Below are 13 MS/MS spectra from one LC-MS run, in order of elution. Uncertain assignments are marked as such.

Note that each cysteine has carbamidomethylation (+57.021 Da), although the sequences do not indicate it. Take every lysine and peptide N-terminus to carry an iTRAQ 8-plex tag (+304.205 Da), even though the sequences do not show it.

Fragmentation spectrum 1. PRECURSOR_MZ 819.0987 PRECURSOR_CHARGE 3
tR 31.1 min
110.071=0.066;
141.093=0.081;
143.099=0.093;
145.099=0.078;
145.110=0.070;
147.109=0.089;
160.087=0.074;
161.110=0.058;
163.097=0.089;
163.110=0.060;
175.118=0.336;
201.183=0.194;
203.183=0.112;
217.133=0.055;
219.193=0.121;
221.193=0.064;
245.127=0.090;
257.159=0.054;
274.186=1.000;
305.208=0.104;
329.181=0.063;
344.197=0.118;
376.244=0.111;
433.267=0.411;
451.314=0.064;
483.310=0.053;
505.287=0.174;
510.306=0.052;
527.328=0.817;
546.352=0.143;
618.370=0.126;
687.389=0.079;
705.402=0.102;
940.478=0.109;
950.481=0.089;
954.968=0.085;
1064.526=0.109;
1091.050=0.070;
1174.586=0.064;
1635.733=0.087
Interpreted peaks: y1 = 175.118, y2-NH3 = 257.159, y2 = 274.186, int. PFV = 344.197, b1 = 433.267, b2 = 546.352, y17++ = 954.968, b17++ = 1091.050
Ranking:
#1 QLPFVVSSSESESVREDVR with an M+1 precursor: about even, 60%

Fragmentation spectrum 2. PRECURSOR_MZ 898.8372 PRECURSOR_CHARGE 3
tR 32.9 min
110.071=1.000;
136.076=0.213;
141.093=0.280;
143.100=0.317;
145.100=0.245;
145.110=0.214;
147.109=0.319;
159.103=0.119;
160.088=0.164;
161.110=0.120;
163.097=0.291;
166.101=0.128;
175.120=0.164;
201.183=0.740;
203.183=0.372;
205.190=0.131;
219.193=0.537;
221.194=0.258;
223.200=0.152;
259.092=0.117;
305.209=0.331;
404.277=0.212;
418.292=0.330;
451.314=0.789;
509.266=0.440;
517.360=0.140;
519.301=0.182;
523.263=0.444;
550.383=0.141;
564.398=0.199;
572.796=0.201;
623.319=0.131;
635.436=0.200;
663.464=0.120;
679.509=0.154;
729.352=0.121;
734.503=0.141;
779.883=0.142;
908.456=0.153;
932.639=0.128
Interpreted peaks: imm(H) = 110.071, intact tag = 305.209, b1 = 418.292, y1 = 451.314, b2 = 517.360, b6++ = 523.263, y2 = 564.398, b7++ = 572.796, b8++ = 623.319, y3 = 635.436, b10-H2O++ = 729.352, b11-H2O++ = 779.883, b5 = 908.456, y6 = 932.639
Ranking:
#1 LVACCHVTTETANLAIALK with an M+1 precursor: highly likely, 95%
Modifications: only the fixed ones
Order not shown by the fragments: A3-C5, T9-N13, L14-I16

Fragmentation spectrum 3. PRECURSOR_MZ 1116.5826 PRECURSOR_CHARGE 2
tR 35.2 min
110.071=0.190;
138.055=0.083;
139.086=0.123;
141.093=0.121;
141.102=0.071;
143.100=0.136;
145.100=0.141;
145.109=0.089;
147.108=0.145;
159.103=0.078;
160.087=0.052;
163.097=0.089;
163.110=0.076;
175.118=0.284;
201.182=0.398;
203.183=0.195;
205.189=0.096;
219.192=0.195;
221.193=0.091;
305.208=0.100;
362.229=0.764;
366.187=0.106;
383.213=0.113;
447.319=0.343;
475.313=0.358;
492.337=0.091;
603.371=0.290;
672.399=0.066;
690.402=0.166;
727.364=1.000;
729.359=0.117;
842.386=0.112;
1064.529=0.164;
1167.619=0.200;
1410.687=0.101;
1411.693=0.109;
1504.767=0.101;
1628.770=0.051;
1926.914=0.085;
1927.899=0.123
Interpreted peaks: imm(H) = 110.071, y1 = 175.118, intact tag = 305.208, b1 = 362.229, y3-NH3 = 366.187, y3 = 383.213, a2 = 447.319, b2 = 475.313, b3 = 603.371, b4-H2O = 672.399, b4 = 690.402, y7 = 727.364, y8 = 842.386, b8 = 1064.529, y11 = 1167.619, y14 = 1410.687, y14 13C = 1411.693, b12 = 1504.767, y16 = 1628.770
Ranking:
#1 GLQSMGADVLIDGGMVHAR with an M+1 precursor: almost certain, 99%
Modifications: only the fixed ones
Order not shown by the fragments: G6-D8, V9-I11, G13-V16, H17-A18

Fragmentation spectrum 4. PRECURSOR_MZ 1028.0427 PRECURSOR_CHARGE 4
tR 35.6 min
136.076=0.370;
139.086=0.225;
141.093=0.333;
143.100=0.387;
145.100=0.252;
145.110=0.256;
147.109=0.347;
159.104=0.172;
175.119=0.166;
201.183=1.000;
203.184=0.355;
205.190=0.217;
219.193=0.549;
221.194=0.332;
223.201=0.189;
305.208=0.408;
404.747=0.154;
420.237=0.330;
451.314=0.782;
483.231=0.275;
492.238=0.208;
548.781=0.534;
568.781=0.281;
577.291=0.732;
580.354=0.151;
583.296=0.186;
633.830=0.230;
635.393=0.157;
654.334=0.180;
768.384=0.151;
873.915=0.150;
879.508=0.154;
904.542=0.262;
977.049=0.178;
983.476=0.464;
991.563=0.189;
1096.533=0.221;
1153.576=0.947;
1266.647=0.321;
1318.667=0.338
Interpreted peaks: imm(Y) = 136.076, intact tag = 305.208, b1 = 420.237, y1 = 451.314, b2 = 583.296, b3 = 654.334, b4 = 768.384, y5 = 904.542, b6 = 983.476, y6 = 991.563, b7 = 1096.533, b8 = 1153.576, b9 = 1266.647, y9 = 1318.667
Ranking:
#1 DYANTNLGILAISSNDVEKYPDDSPENLK with an M+1 precursor: highly likely, 85%
#2 DYANTNLGILAISSN[+0.9840]DVEKYPDDSPENLK: less likely, 5%
Modifications: only the fixed ones
Order not shown by the fragments: T5-N6, L10-Y20, P21-D23, P25-L28

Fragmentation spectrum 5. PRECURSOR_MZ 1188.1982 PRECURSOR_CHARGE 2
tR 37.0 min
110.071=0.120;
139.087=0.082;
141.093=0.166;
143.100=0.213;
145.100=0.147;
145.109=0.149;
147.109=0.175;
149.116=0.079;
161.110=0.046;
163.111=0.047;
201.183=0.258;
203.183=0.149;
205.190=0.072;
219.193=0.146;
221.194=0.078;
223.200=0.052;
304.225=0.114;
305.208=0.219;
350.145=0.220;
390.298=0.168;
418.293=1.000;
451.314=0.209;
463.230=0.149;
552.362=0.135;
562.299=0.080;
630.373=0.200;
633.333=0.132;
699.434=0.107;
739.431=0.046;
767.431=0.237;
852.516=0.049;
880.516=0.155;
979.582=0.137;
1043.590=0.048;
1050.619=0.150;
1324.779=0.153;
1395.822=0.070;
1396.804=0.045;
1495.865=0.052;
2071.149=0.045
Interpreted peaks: imm(H) = 110.071, intact tag = 305.208, int. PDH = 350.145, a1 = 390.298, b1 = 418.293, y1 = 451.314, int. PDHI = 463.230, y2 = 552.362, int. PDHIV = 562.299, b3 = 630.373, int. PDHIVA = 633.333, y3 = 699.434, y12-NH3++ = 739.431, b4 = 767.431, a5 = 852.516, b5 = 880.516, b6 = 979.582, y7 = 1043.590, b7 = 1050.619, y10 = 1324.779, y11 = 1395.822
Ranking:
#1 LPDHIVAPLASGSLFTK with an M+1 precursor: almost certain, 99%
Modifications: only the fixed ones
Order not shown by the fragments: P2-D3, P8-A10, S11-L14

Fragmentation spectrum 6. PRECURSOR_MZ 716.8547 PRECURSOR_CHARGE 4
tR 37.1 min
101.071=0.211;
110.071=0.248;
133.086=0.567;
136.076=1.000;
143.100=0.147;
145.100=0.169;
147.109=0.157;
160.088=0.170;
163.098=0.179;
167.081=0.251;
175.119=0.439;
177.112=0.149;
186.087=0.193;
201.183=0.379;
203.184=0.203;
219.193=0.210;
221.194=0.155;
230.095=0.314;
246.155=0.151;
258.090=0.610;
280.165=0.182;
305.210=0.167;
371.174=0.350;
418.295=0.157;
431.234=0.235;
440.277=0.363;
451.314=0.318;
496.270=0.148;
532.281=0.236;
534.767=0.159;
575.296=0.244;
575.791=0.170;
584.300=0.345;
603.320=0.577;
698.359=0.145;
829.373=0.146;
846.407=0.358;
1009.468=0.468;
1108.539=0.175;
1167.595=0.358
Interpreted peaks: imm(Q) = 101.071, imm(Y) = 136.076, y1 = 175.119, y2 = 246.155, intact tag = 305.210, int. PCL = 371.174, y4 = 431.234, y5 = 532.281, y6 = 603.320, b3 = 698.359, y8-NH3 = 829.373, y8 = 846.407, y9 = 1009.468, y10 = 1108.539, b8 = 1167.595
Ranking:
#1 TYEQGQGVPCLFAVYQDATGQAR with an M+1 precursor: highly likely, 90%
Modifications: only the fixed ones
Order not shown by the fragments: T1-E3, Q4-V8, P9-A13, Q16-D17, G20-Q21

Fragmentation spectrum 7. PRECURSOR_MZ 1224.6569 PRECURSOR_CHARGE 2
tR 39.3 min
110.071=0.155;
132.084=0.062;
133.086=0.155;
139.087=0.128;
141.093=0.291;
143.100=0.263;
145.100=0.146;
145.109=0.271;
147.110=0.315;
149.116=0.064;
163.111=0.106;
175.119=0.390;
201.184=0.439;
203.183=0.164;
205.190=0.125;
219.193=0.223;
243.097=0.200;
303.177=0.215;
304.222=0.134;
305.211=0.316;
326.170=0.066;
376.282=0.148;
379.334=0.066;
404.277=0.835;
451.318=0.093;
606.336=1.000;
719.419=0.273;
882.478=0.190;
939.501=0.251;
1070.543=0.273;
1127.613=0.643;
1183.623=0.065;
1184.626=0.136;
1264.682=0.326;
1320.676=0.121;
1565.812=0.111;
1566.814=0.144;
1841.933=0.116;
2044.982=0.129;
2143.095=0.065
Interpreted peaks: imm(H) = 110.071, y1 = 175.119, intact tag = 305.211, a1 = 376.282, b1 = 404.277, b3 = 606.336, b4 = 719.419, b5 = 882.478, b6 = 939.501, b7 = 1070.543, y10 = 1127.613, b8 = 1183.623, b8 13C = 1184.626, y11 = 1264.682, b9 = 1320.676, y14 = 1565.812, y14 13C = 1566.814, y16 = 1841.933
Ranking:
#1 VSDLYGMIHPNSLNNLTVR with an M+1 precursor: almost certain, 99%
Modifications: only the fixed ones
Order not shown by the fragments: S2-D3, P10-V18

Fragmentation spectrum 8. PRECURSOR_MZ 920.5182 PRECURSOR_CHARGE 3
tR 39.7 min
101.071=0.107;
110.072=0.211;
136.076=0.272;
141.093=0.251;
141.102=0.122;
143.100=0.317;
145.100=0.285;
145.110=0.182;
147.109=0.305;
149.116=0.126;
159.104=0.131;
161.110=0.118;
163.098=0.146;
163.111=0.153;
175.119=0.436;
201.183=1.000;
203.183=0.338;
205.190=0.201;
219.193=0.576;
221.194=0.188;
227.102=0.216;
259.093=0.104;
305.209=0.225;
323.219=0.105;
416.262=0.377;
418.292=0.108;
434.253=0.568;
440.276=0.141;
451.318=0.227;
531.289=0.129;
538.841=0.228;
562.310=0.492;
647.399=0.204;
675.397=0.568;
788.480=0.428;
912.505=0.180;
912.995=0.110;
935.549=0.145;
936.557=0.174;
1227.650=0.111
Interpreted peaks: imm(Q) = 101.071, imm(Y) = 136.076, y1 = 175.119, y3 = 416.262, b1 = 434.253, y4 = 531.289, y6++ = 538.841, b2 = 562.310, a3 = 647.399, b3 = 675.397, b4 = 788.480, b5 = 935.549, b5 13C = 936.557
Ranking:
#1 EQLIFPEIEYDKIDQIR with an M+2 precursor: almost certain, 99%
Modifications: only the fixed ones
Order not shown by the fragments: P6-D11, K12-I13, Q15-I16

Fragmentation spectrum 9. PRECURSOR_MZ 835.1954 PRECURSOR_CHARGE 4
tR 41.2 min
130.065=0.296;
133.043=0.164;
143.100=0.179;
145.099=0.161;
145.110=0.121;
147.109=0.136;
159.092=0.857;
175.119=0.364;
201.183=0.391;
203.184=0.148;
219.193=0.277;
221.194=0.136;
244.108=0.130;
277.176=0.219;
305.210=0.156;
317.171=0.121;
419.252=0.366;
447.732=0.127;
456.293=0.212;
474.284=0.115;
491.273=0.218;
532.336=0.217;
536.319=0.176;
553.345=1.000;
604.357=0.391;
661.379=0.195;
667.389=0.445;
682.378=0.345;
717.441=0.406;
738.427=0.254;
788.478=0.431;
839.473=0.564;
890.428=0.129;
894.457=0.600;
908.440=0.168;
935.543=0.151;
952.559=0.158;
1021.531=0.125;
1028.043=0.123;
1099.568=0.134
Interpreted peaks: imm(C(cam)) = 133.043, imm(W) = 159.092, y1 = 175.119, int. GW = 244.108, y5++ = 277.176, intact tag = 305.210, b1 = 419.252, y4 = 456.293, b2 = 532.336, y5-NH3 = 536.319, y5 = 553.345, b3 = 661.379, y6 = 667.389, y7 = 738.427, y8 = 839.473, b5-H2O = 890.428, b5 = 908.440, y9-NH3 = 935.543, y9 = 952.559, b6 = 1021.531, b14++ = 1099.568
Ranking:
#1 NIECSIIDKGWESGWITANPPAIR with an M+2 precursor: almost certain, 99%
Modifications: only the fixed ones
Order not shown by the fragments: C4-S5, I7-G14, P21-I23

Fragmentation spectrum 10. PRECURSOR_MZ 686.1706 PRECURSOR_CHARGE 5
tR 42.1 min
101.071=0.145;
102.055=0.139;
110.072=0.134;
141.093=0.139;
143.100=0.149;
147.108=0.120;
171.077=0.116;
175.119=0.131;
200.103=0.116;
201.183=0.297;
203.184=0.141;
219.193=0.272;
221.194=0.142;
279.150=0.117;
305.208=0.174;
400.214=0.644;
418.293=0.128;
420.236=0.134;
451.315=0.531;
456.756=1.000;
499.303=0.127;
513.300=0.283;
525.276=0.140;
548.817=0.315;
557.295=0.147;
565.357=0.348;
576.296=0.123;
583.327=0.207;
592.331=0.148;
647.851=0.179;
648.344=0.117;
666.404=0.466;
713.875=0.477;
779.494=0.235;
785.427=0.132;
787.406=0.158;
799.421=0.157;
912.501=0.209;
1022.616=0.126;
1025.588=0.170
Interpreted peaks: imm(Q) = 101.071, imm(E) = 102.055, imm(H) = 110.072, int. AQ = 200.103, b2++ = 279.150, intact tag = 305.208, b4++ = 400.214, b1 = 420.236, y1 = 451.315, b5++ = 456.756, b6++ = 513.300, b7++ = 548.817, b2 = 557.295, y2 = 565.357, b8-H2O++ = 583.327, b8++ = 592.331, b9-H2O++ = 647.851, y3 = 666.404, b10++ = 713.875, y4 = 779.494, b11++ = 787.406, b4 = 799.421, b5 = 912.501, y7 = 1022.616, b6 = 1025.588
Ranking:
#1 DHLELIASENFTSAAVMAAQGSVLTNK with an M+1 precursor: almost certain, 98%
Modifications: only the fixed ones
Order not shown by the fragments: L3-E4, E9-N10, T12-Q20, G21-V23

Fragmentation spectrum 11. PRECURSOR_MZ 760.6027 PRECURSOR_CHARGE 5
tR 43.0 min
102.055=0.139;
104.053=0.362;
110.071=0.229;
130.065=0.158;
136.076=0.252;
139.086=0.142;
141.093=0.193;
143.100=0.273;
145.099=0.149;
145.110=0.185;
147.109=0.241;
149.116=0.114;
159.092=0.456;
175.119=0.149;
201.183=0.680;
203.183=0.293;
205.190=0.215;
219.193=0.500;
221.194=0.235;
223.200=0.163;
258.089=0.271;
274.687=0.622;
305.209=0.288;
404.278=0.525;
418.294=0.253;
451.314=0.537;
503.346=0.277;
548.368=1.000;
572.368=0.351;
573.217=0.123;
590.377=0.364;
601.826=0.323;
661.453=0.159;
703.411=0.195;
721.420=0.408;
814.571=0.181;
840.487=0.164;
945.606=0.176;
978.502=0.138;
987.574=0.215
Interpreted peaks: imm(E) = 102.055, imm(M) = 104.053, imm(Y) = 136.076, imm(W) = 159.092, int. PC = 258.089, y2++ = 274.687, intact tag = 305.209, b1 = 404.278, y1 = 451.314, b2 = 503.346, y2 = 548.368, b3-H2O = 572.368, b3 = 590.377, y3 = 661.453, b4-H2O = 703.411, b4 = 721.420, b6 = 978.502
Ranking:
#1 VVSMPCWELFEEQSAEYKESVLPK with an M+1 precursor: highly likely, 85%
Modifications: only the fixed ones
Order not shown by the fragments: P5-C6, W7-V21

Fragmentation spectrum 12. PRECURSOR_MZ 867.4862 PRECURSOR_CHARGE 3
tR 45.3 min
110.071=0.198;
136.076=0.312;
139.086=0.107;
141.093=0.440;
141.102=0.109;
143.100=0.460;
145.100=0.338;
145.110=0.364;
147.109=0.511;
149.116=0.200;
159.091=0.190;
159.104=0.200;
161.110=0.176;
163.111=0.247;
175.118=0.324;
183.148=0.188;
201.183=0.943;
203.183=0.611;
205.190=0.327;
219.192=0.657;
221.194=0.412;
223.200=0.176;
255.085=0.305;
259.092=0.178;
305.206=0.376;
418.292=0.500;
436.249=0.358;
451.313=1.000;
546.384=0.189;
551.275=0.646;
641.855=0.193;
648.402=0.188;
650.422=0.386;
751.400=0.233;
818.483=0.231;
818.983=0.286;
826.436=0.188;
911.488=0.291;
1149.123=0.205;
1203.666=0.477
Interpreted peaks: imm(Y) = 136.076, y1 = 175.118, b1 = 436.249, b2 = 551.275, b4 = 751.400, y12++ = 818.483, y12++ 13C = 818.983, y11 = 1203.666
Ranking:
#1 MN[+0.9840]SIVDKPIIEALYAASR: more likely than not, 80%

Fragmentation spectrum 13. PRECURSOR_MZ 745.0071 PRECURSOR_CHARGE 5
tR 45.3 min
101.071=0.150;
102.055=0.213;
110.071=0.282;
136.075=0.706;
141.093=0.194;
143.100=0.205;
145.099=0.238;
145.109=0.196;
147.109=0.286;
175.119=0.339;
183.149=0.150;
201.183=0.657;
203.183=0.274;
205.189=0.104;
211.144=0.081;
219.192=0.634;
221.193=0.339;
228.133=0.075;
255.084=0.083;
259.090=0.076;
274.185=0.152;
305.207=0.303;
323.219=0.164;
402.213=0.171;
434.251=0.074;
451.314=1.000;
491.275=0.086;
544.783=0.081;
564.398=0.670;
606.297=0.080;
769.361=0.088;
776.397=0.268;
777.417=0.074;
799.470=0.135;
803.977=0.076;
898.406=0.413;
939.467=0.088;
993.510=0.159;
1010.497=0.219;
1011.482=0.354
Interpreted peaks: imm(Q) = 101.071, imm(E) = 102.055, imm(Y) = 136.075, y2-NH3++ = 274.185, intact tag = 305.207, b1 = 434.251, y1 = 451.314, y2 = 564.398, b3 = 606.297, b4 = 769.361, b5 = 898.406, b6 = 1011.482
Ranking:
#1 EDGYELISEQSTKPMGEALENLILK with an M+1 precursor: more likely than not, 70%
#2 EDGYELISEQSTKPMGEALEN[+0.9840]LILK: less likely, 15%

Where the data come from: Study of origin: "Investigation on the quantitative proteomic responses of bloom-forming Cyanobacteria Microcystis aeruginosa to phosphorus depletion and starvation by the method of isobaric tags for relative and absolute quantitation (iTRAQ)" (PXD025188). The sample was obtained from Microcystis aeruginosa. Recorded for this sample: strain: FACHB-905; material: cells; medium: BG-11 with varied phosphorus; time: 7 days; mixed conditions: phosphorus 5.4 mg/L (2 replicates), 0.054 mg/L (3 replicates), 0 mg/L (3 replicates); fraction: SCX fraction 10. Digest: trypsin. Fragmentation: HCD; instrument: Q Exactive HF.